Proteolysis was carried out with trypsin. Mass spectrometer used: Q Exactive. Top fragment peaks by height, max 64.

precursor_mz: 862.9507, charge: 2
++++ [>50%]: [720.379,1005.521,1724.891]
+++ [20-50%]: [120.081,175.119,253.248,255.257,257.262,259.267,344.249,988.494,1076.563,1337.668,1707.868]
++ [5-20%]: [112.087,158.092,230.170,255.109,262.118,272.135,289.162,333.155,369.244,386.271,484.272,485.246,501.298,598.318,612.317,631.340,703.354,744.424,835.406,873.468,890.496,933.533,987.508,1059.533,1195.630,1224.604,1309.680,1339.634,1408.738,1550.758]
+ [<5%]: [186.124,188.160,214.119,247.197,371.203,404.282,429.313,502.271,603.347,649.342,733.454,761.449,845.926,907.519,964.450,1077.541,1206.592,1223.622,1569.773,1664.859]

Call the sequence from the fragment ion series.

The 2+ precursor at m/z 862.9507 corresponds to a neutral mass of 1723.887 Da.

y series (read from the C-terminus; start 19.018, water plus a proton):
y1 175.119: +156.101 = R
y2 289.162: +114.043 = N
y4 502.271: +213.109 = possibly G + R, or N + V
y5 649.342: +147.071 = F
y6 720.379: +71.037 = A
y7 835.406: +115.027 = D
y8 964.450: +129.044 = E
y9 1077.541: +113.091 = L/I
y10 1224.604: +147.063 = F
y11 1339.634: +115.030 = D
Spacing between the final y ion and MH+: 385.26 = R with the terminal +229.16

b ladder, starting at 1.007 for a proton, read from the N-terminus:
b1 386.271: +385.264 = R with the terminal +229.16
b2 501.298: +115.027 = D
b4 761.449: +260.151 = possibly F + L/I
b5 890.496: +129.047 = E
b6 1005.521: +115.025 = D
b7 1076.563: +71.042 = A
b8 1223.622: +147.059 = F
b9 1337.668: +114.046 = N
Mass difference, last b ion to MH+ minus H2O: 369.22 = unidentified residues

b 1337.668 plus y 289.162 differs from the neutral mass plus two protons by 99.07 = V

The assignment is (+229.16)-RDFLEDAFNVNR, and calculation gives its mass as 1723.884 Da. The mass differences alone cannot distinguish L from I.

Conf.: very strong
Peak assignments:
- 112.087: imm(R-NH3)
- 120.081: imm(F)
- 158.092: y1-NH3+
- 175.119: y1+
- 186.124: NV-CO internal
- 214.119: NV internal
- 230.170: cleaved tag
- 262.118: FN internal
- 272.135: y2-NH3+
- 289.162: y2+
- 333.155: AFN internal
- 371.203: y3-NH3+
- 386.271: b1+
- 484.272: b2-NH3+
- 485.246: y4-NH3+
- 501.298: b2+
- 502.271: y4+
- 612.317: b8++
- 631.340: b3-NH3+
- 649.342: y5+
- 703.354: y6-NH3+
- 720.379: y6+
- 733.454: a4+
- 744.424: b4-NH3+
- 761.449: b4+
- 835.406: y7+
- 873.468: b5-NH3+
- 890.496: b5+
- 964.450: y8+
- 987.508: b6-H2O+
- 988.494: b6-NH3+
- 1005.521: b6+
- 1059.533: b7-NH3+
- 1076.563: b7+
- 1077.541: y9+
- 1195.630: a8+
- 1206.592: b8-NH3+
- 1223.622: b8+
- 1224.604: y10+
- 1309.680: a9+
- 1337.668: b9+
- 1339.634: y11+
- 1724.891: prec+